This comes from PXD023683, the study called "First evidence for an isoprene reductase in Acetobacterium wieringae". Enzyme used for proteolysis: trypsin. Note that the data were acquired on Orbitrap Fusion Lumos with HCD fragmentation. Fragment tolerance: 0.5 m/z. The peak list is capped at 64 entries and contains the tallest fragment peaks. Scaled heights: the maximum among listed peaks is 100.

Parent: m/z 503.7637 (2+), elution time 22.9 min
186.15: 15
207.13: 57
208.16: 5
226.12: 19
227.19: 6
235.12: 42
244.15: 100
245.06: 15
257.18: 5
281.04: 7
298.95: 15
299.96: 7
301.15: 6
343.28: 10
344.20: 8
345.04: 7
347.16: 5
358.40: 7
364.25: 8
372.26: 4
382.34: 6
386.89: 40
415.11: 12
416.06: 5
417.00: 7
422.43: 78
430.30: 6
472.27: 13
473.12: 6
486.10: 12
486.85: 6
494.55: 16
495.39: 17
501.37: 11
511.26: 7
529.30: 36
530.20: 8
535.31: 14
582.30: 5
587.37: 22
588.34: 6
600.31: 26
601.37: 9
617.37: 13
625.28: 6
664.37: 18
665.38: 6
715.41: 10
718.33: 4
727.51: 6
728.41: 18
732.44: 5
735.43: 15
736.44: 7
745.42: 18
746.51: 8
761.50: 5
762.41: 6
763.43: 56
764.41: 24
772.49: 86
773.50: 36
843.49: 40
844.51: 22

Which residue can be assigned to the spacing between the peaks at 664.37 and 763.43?
The separation is 99.06, consistent with valine (V) at residue mass 99.07.

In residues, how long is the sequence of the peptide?
Residue count: 9.

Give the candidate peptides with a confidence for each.
YAGKDEVPK
Estimated confidence: 0.99

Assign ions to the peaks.
207.13: a2 | 226.12: y2-18 | 235.12: b2 | 244.15: y2 | 343.28: y3 | 358.40: y6^2 | 386.89: y7^2 | 422.43: y8^2 | 472.27: y4 | 535.31: b5 | 587.37: y5 | 588.34: y5 iso1 | 664.37: b6 | 665.38: b6 iso1 | 715.41: y6 | 735.43: a7 | 745.42: b7-18 | 763.43: b7 | 764.41: b7 iso1 | 772.49: y7 | 773.50: y7 iso1 | 843.49: y8 | 844.51: y8 iso1

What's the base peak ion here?
Peak m/z 244.15 -> y2: the last 2 residues (PK), charge 1+.

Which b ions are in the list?
b2, b5, b6 and b7.

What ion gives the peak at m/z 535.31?
For m/z 535.31, the assignment is b5: the first 5 residues (YAGKD), charge 1+.

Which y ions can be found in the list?
y2, y3, y4, y5, y6, y7 and y8.